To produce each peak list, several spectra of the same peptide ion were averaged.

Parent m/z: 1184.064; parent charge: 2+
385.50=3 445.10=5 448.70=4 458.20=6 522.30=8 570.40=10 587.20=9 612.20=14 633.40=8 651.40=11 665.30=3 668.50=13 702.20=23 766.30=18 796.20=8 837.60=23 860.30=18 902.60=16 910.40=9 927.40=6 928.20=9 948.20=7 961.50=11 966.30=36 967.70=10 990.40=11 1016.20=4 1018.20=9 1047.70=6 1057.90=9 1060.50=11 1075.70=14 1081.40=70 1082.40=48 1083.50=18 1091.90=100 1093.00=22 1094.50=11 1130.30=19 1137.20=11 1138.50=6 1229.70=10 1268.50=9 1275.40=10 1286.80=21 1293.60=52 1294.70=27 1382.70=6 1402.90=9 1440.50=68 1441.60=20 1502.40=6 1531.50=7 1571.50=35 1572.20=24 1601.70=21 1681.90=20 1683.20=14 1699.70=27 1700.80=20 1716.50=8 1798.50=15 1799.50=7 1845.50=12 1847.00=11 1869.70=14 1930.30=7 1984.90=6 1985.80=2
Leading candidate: ALPTDAVQMFVLDEADEM[+15.9949]LSR - 99%
PTMs: oxidation on M18
Formula: C101H163N25O36S2
Theoretical neutral mass: 2366.1134 Da
Share of listed intensity explained: 58%
Bonds covered: 12 of 20
Source protein: ATP-dependent RNA helicase eIF4A (tif1, P47943)
Protein positions: 156-176
Ion assignments:
  522.30 y4
  651.40 y5
  766.30 y6
  966.30 y8
  1081.40 y9
  1293.60 y11
  1440.50 y12
  1571.50 y13
  1699.70 y14
  1869.70 y16
  1984.90 y17
  1091.90 y19++
  668.50 b7
  796.20 b8
  927.40 b9
  1286.80 b12
  1601.70 b15
  633.40 y5-H2O
  948.20 y8-H2O
  910.40 b9-NH3
  1268.50 b12-H2O
  1082.40 y9 isotope
  1294.70 y11 isotope
  1441.60 y12 isotope
  1700.80 y14 isotope
  1985.80 y17 isotope

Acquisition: Origin (species): Schizosaccharomyces pombe. The peptide ions were fragmented by CID. MS2 resolution: low (0.5 m/z tolerance).